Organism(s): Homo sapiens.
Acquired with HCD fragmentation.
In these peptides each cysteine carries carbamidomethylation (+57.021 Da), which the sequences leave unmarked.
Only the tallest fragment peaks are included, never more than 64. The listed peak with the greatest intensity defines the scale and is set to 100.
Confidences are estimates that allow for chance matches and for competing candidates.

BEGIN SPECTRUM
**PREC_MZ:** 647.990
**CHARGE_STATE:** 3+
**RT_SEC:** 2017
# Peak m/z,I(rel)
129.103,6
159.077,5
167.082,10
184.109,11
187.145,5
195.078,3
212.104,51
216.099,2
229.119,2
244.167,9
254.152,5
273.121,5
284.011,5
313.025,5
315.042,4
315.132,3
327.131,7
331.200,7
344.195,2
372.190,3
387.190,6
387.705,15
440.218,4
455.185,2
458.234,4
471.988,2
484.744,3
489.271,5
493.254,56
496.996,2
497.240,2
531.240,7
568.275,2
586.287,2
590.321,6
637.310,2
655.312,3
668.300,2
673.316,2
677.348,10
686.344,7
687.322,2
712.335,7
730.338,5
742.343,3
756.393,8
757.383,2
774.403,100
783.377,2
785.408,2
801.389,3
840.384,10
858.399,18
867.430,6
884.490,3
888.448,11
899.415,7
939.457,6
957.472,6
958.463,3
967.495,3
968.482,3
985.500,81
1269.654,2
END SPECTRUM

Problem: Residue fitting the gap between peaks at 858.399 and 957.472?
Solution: The difference is 99.073, which corresponds to valine (V), residue mass 99.068.

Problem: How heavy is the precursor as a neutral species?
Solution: Neutral mass: 1940.948 Da; formula: (m/z − 1.00728) × 3.

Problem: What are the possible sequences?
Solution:
- ASIDAQSGAGVPNPSTSASPK, probability 0.99

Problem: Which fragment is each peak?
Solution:
244.167 y2
331.200 y3
489.271 y5
590.321 y6
677.348 y7
774.403 y8
387.705 y8^2
888.448 y9
985.500 y10
493.254 y10^2
1269.654 y14
159.077 b2
387.190 b4
586.287 b6
673.316 b7
730.338 b8
858.399 b10
957.472 b11
129.103 y1-H2O
756.393 y8-H2O
757.383 y8-NH3
967.495 y10-H2O
968.482 y10-NH3
484.744 y10-NH3^2
254.152 b3-H2O
440.218 b5-H2O
568.275 b6-H2O
655.312 b7-H2O
712.335 b8-H2O
783.377 b9-H2O
840.384 b10-H2O
939.457 b11-H2O
184.109 int. PN-CO
212.104 int. PN
216.099 int. QS
229.119 int. ID
273.121 int. QSG
315.132 int. DAQ
497.240 int. PNPST
531.240 int. PSTSAS

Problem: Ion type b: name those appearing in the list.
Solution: b2, b4, b6, b7, b8, b10 and b11.

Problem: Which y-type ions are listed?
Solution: y2, y3, y5, y6, y7, y8, y9, y10 and y14.

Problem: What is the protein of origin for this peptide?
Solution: NAD-dependent protein deacetylase sirtuin-2 (SIRT2, Q8IXJ6), residues 350 to 370.

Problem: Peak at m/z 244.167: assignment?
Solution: You are looking at y2 at m/z 244.167, which corresponds to the last 2 residues (PK), charge 1+.